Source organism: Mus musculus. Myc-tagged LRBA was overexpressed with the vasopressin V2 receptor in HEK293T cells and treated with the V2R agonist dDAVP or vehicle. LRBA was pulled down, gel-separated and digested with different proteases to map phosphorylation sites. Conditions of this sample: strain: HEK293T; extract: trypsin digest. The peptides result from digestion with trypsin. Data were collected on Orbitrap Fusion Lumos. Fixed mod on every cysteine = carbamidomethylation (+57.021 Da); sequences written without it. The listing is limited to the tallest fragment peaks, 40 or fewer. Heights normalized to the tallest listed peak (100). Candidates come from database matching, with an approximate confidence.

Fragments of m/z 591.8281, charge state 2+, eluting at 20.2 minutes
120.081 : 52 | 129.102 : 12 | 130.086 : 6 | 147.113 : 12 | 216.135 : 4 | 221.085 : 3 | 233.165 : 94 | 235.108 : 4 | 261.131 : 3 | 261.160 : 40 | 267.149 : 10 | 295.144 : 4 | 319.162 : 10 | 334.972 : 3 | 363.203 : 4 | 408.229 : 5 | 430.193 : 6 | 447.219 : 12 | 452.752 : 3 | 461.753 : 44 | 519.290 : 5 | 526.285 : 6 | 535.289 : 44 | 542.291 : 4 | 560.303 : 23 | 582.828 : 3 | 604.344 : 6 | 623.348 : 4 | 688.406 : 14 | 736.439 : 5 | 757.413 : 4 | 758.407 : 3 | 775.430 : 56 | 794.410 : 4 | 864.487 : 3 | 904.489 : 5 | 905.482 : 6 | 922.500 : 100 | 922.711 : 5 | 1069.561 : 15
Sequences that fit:
1) LFFSKLQGDK, 99%
Modifications: none
Chemical formula: C56H87N13O15
Theoretical neutral mass: 1181.6445 Da
Precursor mass error: -2.4 ppm
Cleavages seen: 8 of 9
Source protein: Lipopolysaccharide-responsive and beige-like anchor protein (Lrba, Q9ESE1)
Location: 171-180
Interpreted peaks: 147.113: y1, 319.162: y3, 447.219: y4, 560.303: y5, 688.406: y6, 775.430: y7, 922.500: y8, 461.753: y8++, 1069.561: y9, 535.289: y9++, 261.160: b2, 408.229: b3, 623.348: b5, 736.439: b6, 129.102: y1-H2O, 130.086: y1-NH3, 430.193: y4-NH3, 542.291: y5-H2O, 757.413: y7-H2O, 758.407: y7-NH3, 905.482: y8-NH3, 526.285: y9-H2O++, 904.489: b8-NH3, 452.752: b8-NH3++, 233.165: a2, 582.828: prec-H2O++, 216.135: int SK, 235.108: int FS, 267.149: int FF-CO, 295.144: int FF, 363.203: int FSK, 120.081: Imm-F